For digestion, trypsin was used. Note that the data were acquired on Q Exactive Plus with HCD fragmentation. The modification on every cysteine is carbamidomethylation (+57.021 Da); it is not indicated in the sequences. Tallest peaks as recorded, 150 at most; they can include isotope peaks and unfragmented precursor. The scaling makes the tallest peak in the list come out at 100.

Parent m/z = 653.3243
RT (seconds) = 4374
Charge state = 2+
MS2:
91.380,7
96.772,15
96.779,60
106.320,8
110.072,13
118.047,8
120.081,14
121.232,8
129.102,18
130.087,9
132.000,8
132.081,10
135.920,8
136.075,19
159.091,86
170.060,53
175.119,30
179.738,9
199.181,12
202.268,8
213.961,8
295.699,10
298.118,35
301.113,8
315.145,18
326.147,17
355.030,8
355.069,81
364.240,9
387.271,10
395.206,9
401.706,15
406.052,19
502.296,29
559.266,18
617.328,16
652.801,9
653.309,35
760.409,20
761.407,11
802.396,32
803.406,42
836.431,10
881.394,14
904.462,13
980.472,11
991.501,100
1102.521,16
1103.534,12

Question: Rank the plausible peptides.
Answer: WQSTSVN(deam)DVLR (0.99)

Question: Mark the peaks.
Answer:
ion	m/z
imm(W)	159.091
y1	175.119
b2-NH3	298.118
b2	315.145
y3	387.271
y4	502.296
y5	617.328
y8	904.462
y9	991.501
y10-NH3	1102.521

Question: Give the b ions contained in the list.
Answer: b2.

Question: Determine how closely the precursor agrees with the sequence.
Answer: The m/z should be 653.3253 in theory, so the error is -1.6 ppm.

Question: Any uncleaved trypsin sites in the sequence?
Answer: It has none.